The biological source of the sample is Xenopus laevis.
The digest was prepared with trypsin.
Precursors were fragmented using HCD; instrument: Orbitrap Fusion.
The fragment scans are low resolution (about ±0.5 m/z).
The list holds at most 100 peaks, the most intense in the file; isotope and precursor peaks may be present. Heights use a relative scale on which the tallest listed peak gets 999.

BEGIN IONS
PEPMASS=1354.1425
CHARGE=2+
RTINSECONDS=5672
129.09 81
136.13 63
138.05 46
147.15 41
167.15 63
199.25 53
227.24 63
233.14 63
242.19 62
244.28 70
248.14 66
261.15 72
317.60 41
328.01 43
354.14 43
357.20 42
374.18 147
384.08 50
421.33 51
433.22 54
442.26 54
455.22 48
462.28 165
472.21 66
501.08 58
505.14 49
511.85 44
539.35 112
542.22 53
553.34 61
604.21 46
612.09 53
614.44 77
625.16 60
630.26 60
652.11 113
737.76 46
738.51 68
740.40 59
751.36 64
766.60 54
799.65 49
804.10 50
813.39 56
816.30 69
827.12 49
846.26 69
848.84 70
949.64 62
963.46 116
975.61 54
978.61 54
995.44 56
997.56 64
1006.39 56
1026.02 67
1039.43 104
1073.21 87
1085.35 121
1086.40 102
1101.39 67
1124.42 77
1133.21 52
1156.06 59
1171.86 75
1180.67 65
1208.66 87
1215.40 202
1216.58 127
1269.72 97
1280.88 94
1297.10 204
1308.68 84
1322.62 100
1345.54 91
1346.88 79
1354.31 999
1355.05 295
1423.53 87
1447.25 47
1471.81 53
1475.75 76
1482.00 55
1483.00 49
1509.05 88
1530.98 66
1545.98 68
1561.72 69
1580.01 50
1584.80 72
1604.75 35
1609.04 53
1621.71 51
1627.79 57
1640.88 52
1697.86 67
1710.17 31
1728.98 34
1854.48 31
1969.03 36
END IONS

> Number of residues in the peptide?
Peptide length = 23 residues.

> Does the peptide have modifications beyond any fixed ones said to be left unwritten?
None.

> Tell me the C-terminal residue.
Lysine, K.

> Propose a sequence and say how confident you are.
DYPYLVMEGTDDGRLLEYDTLTK [99%]

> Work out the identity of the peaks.
147.15: y1; 248.14: y2; 462.28: y4; 740.40: y6; 1308.68: y11; 1423.53: y12; 848.84: y15²⁺; 1085.35: y19²⁺; 1215.40: y21²⁺; 539.35: b4; 652.11: b5; 751.36: b6; 129.09: y1-H2O; 1621.71: y14-H2O; 261.15: b2-H2O; 1345.54: prec-H2O²⁺; 136.13: imm. Y

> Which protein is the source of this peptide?
Adipocyte plasma membrane-associated protein (apmap.L, A0A1L8G7U4), residues 226 to 248.